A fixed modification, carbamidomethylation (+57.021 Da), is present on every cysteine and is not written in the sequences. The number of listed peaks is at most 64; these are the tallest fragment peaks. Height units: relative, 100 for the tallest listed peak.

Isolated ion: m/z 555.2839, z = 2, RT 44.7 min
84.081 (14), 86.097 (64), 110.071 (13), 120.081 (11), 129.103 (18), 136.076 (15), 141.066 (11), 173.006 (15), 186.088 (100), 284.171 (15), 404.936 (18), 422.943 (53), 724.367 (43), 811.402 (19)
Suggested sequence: ANLSPDEVHK
Probability correct: 0.90
PTMs: none | Precursor error: +1.8 ppm | Matched intensity: 70% | Protein match: Uncharacterized protein (THAPSDRAFT_25861, B8CGE1) | Protein positions: 183-192 | Precursor neutral mass: 1108.553 Da | Order taken from the database: A1-N2, P5-V8, H9-K10
Annotation:
mz,ion
284.171,y2
724.367,y6
811.402,y7
186.088,b2
129.103,y1-H2O
84.081,K-NH3 immonium
86.097,L/I immonium
110.071,H immonium

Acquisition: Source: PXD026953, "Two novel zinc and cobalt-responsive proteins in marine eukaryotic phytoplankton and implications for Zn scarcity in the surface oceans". enzyme=trypsin. Instrument for these spectra: Q Exactive.